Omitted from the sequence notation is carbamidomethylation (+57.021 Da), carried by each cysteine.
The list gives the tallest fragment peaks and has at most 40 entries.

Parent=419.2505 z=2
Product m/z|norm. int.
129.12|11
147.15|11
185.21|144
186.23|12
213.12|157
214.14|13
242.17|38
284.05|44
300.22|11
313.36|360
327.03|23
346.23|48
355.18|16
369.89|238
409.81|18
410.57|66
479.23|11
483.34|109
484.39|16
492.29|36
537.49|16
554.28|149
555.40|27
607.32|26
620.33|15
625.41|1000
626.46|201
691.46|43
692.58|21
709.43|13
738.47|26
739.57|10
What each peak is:
| m/z | ion |
|---|---|
| 147.15 | y1 |
| 346.23 | y4 |
| 483.34 | y5 |
| 242.17 | y5 2+ |
| 554.28 | y6 |
| 625.41 | y7 |
| 313.36 | y7 2+ |
| 738.47 | y8 |
| 369.89 | y8 2+ |
| 213.12 | b2 |
| 284.05 | b3 |
| 492.29 | b5 |
| 620.33 | b7 |
| 691.46 | b8 |
| 607.32 | y7-H2O |
| 185.21 | a2 |
| 484.39 | y5 isotope |
| 555.40 | y6 isotope |
| 626.46 | y7 isotope |
| 692.58 | b8 isotope |
| 739.57 | y8 isotope |
Rank 1: VLAAHGAAK (0.99)
Mods: none
Elemental formula: C37H64N12O10
Precursor error: -0.5 ppm
Matched intensity: 93%
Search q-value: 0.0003
Protein's organism: Oryza sativa
Precursor neutral mass: 836.486 Da

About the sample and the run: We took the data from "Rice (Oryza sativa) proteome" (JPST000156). Origin (species): Oryza sativa. The sample: material: undifferentiated cultured cells; extract: tryptic digest. The digestion used trypsin. Acquisition was done on LTQ Orbitrap. Low-resolution MS/MS; allow 0.5 m/z on fragment masses.